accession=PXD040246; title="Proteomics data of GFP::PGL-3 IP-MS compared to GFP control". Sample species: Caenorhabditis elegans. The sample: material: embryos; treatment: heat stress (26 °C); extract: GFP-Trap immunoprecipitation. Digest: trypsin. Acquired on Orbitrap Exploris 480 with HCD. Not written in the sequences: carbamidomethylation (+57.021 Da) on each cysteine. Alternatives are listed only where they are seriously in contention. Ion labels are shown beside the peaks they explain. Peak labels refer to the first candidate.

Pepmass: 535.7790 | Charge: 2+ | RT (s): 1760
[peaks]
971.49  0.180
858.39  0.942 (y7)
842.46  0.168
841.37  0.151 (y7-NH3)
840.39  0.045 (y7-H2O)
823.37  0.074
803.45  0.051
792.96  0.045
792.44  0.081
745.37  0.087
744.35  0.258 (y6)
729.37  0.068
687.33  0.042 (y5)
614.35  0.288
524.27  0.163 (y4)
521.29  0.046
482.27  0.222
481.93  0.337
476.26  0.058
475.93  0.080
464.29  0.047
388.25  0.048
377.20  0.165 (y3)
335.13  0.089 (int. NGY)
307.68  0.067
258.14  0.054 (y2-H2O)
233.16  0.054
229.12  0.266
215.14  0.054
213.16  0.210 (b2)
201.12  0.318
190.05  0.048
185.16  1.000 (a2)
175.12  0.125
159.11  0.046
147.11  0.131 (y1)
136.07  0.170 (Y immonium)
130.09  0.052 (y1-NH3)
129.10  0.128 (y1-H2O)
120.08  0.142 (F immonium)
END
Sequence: VINGYFTEK, probability 99%
Chemical formula: C50H75N11O15
Share of listed intensity explained: 57%
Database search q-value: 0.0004
Organism: Caenorhabditis elegans
Measured neutral mass: 1069.543 Da